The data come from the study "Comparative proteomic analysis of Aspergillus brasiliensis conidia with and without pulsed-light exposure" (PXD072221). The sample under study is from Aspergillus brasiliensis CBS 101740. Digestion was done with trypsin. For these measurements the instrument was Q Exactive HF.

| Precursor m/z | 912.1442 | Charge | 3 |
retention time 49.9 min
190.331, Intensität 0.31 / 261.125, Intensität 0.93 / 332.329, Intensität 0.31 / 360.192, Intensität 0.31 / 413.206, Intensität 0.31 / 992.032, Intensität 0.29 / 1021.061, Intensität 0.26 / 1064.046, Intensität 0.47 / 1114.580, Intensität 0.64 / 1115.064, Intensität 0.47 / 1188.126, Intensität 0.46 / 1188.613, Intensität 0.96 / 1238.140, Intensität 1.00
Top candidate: IM(ox)VFTSGPATEGPGHVVGPELKEPIR
Estimated confidence: 60%
Lower-ranked matches: something else, 40%
Neutral mass: 2733.411 Da
Peaks accounted for: 261.125 b2, 360.192 b3, 992.032 y19^2+, 1064.046 y21^2+, 1114.580 y22^2+, 1188.126 y23^2+